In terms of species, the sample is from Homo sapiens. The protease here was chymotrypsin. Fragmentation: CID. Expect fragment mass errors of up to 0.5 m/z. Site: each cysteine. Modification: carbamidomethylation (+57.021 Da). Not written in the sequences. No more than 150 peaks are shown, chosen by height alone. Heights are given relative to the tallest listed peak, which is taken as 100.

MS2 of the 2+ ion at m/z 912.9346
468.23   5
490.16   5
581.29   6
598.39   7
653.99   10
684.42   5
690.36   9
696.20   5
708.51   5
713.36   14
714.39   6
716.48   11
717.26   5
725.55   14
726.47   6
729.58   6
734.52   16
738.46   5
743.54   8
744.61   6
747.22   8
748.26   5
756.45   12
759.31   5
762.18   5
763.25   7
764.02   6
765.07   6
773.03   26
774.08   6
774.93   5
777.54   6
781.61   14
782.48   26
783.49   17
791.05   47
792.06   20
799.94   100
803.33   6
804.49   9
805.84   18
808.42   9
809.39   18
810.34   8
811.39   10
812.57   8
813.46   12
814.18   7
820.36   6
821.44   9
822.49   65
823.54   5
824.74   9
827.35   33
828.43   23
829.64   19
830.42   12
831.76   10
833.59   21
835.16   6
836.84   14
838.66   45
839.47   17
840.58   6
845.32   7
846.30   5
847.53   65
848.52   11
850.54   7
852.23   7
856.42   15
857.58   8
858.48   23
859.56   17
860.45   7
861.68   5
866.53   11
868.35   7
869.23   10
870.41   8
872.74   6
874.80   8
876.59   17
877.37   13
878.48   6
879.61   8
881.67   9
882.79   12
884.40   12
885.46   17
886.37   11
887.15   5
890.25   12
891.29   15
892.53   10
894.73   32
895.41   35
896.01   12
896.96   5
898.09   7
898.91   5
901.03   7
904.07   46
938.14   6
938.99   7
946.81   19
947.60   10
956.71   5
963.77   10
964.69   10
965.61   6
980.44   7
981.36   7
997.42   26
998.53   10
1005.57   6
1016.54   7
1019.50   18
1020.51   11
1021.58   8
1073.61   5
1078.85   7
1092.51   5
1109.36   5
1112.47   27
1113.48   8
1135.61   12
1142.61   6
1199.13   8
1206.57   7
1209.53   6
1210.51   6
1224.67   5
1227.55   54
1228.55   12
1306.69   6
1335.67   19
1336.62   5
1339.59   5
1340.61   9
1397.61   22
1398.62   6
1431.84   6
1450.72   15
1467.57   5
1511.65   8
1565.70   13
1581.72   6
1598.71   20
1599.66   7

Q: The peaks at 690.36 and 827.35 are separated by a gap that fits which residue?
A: Between the peaks lies a gap of 136.99, matching histidine (H), for which the residue mass is 137.06.

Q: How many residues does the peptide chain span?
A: Residues: 17.

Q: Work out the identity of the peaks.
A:
m/z 468.23: b5-NH3
m/z 490.16: y4
m/z 581.29: b6-NH3
m/z 598.39: b6
m/z 690.36: y6
m/z 713.36: b7
m/z 714.39: b7 13C
m/z 756.45: y14++
m/z 791.05: y15-H2O++
m/z 799.94: y15++
m/z 809.39: y7-H2O
m/z 811.39: b8-NH3
m/z 827.35: y7
m/z 847.53: b16++ or y16-H2O++
m/z 856.42: y16++
m/z 868.35: b9-NH3
m/z 885.46: b9
m/z 886.37: b9 13C
m/z 904.07: precursor-H2O++
m/z 997.42: y9
m/z 1112.47: y10
m/z 1113.48: y10 13C
m/z 1135.61: b11
m/z 1206.57: b12
m/z 1209.53: y11-H2O
m/z 1210.51: y11-NH3
m/z 1227.55: y11
m/z 1228.55: y11 13C
m/z 1335.67: b13
m/z 1336.62: b13 13C
m/z 1340.61: y12
m/z 1397.61: y13
m/z 1398.62: y13 13C
m/z 1450.72: b14
m/z 1511.65: y14
m/z 1565.70: b15
m/z 1581.72: y15-NH3
m/z 1598.71: y15
m/z 1599.66: y15 13C

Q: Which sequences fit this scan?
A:
1. IISNGIDDGLHAEDDQL (0.99)

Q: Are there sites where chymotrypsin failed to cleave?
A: Missed cleavage count: 1; located after L10.

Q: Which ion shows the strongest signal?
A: At m/z 799.94: y15++, corresponding to the last 15 residues (SNGIDDGLHAEDDQL), charge 2+.

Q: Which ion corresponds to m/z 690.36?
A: The annotation at m/z 690.36 is y6, which stands for the last 6 residues (AEDDQL), charge 1+.